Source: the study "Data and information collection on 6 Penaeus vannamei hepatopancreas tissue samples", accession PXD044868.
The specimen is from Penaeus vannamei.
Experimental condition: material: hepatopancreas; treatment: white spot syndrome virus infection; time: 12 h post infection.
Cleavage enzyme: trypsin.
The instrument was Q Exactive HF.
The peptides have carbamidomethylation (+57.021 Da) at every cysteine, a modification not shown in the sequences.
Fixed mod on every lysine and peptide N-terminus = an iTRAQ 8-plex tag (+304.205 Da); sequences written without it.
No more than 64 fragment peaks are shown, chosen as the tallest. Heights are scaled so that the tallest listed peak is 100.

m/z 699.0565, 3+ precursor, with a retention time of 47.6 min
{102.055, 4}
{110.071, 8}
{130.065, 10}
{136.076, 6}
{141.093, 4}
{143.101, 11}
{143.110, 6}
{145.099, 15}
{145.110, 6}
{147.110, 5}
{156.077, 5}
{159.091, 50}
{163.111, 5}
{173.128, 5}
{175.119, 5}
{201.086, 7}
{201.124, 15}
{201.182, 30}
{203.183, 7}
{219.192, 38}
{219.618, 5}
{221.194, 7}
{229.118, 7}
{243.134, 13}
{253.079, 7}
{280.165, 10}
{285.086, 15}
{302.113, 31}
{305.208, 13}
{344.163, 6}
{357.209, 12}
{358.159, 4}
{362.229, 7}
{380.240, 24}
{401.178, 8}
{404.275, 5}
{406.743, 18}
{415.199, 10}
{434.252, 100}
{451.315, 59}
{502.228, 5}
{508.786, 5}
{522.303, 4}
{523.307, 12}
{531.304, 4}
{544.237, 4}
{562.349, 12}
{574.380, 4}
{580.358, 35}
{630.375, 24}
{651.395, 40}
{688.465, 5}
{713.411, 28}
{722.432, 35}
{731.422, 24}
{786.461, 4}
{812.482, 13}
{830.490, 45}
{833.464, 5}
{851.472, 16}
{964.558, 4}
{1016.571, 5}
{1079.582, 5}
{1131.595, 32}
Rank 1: EPVTVWDLEAAEK
Confidence in the match: confident
PTMs: only the fixed ones; Monoisotopic mass: 2094.1458 Da; Precursor error: +0.9 ppm; Share of listed intensity explained: 67%; Bond coverage: 12 of 12; Species: Penaeus vannamei
Peak assignments: {"imm(E)": 102.055, "imm(W)": 159.091, "internal VT-CO": 173.128, "internal EA": 201.086, "internal VT": 201.124, "internal DL": 229.118, "internal LE": 243.134, "internal WD": 302.113, "internal DLE": 358.159, "internal VWD": 401.178, "internal WDL": 415.199, "b1+": 434.252, "y1+": 451.315, "internal TVWD": 502.228, "b2+": 531.304, "internal WDLE": 544.237, "y2-H2O+": 562.349, "y2+": 580.358, "b3+": 630.375, "y3+": 651.395, "b4-H2O+": 713.411, "y4+": 722.432, "b4+": 731.422, "b5-H2O+": 812.482, "b5+": 830.490, "y5-H2O+": 833.464, "y5+": 851.472, "y6+": 964.558, "b6+": 1016.571, "y7+": 1079.582, "b7+": 1131.595}